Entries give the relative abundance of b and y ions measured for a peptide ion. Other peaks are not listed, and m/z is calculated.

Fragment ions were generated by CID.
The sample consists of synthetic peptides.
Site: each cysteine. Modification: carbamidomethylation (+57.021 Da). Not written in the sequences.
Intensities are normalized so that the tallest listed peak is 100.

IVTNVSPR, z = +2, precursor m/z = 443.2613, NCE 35
175.119 5 y1
213.160 32 b2
272.172 8 y2
314.207 6 b3
337.185 14 y6^2
359.204 43 y3
386.719 2 y7^2
428.250 6 b4
458.272 9 y4
527.319 19 b5
572.315 11 y5
614.351 3 b6
673.363 100 y6
772.431 3 y7

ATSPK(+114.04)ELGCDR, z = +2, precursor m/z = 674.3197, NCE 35
450.177 2 y3
496.235 4 y7^2
507.198 13 y4
544.761 100 y8^2
588.277 61 y9^2
599.315 2 b5
620.282 8 y5
638.801 2 y10^2
728.357 2 b6
749.325 7 y6
841.441 5 b7
898.463 1 b8
991.463 1 y7
1088.515 6 y8
1173.521 1 b10
1175.547 1 y9

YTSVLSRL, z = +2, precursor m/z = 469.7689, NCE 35
244.663 1 y4^2
265.118 44 b2
288.203 8 y2
337.713 3 y6^2
352.150 3 b3
375.235 33 y3
388.237 1 y7^2
404.222 21 b7^2
451.219 56 b4
488.319 55 y4
564.303 9 b5
587.388 14 y5
651.335 3 b6
674.420 100 y6
775.467 4 y7
807.436 14 b7

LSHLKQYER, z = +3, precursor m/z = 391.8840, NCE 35
175.119 5 y1
201.123 8 b2
290.184 8 b5^2
298.145 5 y4^2
304.162 3 y2
338.182 11 b3
354.214 43 b6^2
362.193 15 y5^2
418.735 31 y6^2
435.745 3 b7^2
451.266 6 b4
467.225 17 y3
487.264 100 y7^2
500.267 2 b8^2
530.780 68 y8^2
579.361 8 b5
595.283 9 y4
723.378 3 y5

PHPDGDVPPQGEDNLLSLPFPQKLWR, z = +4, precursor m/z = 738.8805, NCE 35
235.119 2 b2
310.127 2 b6^2
359.661 4 b7^2
361.198 1 y2
408.188 9 b8^2
414.248 4 y6^2
456.714 2 b9^2
474.282 3 y3
487.782 2 y7^2
499.970 2 y12^3
504.220 1 b5
520.743 9 b10^2
536.309 10 y8^2
549.254 3 b11^2
576.326 1 y14^3
592.851 4 y9^2
602.377 4 y4
613.775 6 b12^2
619.247 8 b6
636.367 13 y10^2
638.348 2 y16^3
671.289 6 b13^2
681.034 1 y17^3
692.909 15 y11^2
713.385 16 y18^3
718.315 100 b7
728.310 3 b14^2
730.436 16 y5
745.736 4 y19^3
749.451 1 y12^2
778.758 6 y20^3
784.852 5 b15^2
806.472 6 y13^2
815.368 4 b8
827.080 2 b23^3
827.489 14 y6
841.394 3 b16^2
863.986 10 y14^2
864.775 4 b24^3
884.910 2 b17^2
906.801 13 y24^3
928.507 7 y15^2
952.487 1 y25^3
957.018 45 y16^2
974.557 4 y7
989.979 2 b19^2
1021.047 10 y17^2
1040.480 2 b10
1069.573 96 y18^2
1071.610 28 y8
1118.100 13 y19^2
1271.726 2 y10

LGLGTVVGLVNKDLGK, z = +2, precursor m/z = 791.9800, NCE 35
284.197 1 b3
317.218 19 y3
341.218 2 b4
432.245 8 y4
442.266 3 b5
472.282 2 y9^2
521.816 4 y10^2
541.334 4 b6
560.340 5 y5
571.351 5 y11^2
576.361 1 b12^2
621.874 27 y12^2
633.874 7 b13^2
640.403 6 b7
650.385 16 y13^2
674.383 21 y6
690.417 4 b14^2
697.424 6 b8
706.927 17 y14^2
718.927 4 b15^2
735.438 16 y15^2
773.452 43 y7
810.508 3 b9
886.536 14 y8
909.577 5 b10
943.557 100 y9
1023.620 3 b11
1042.625 81 y10
1141.694 23 y11
1151.715 3 b12
1242.742 5 y12
1266.742 35 b13
1299.763 5 y13
1379.826 19 b14
1436.847 8 b15

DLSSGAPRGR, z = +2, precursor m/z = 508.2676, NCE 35
175.119 1 y1
229.118 4 b2
232.140 3 y2
278.669 1 y5^2
307.180 2 y6^2
316.150 1 b3
350.696 5 y7^2
394.212 13 y8^2
450.754 100 y9^2
460.204 2 b5
485.294 5 y4
613.353 3 y6
700.385 3 y7
784.395 2 b8
787.417 3 y8
841.416 2 b9

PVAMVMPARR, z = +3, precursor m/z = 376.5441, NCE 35
175.119 2 y1
197.128 9 b2
250.159 3 y4^2
268.166 3 b3
315.679 2 y5^2
365.213 5 y6^2
430.733 11 y7^2
466.252 100 y8^2
477.257 1 b9^2
498.274 3 b5
499.310 4 y4
515.786 53 y9^2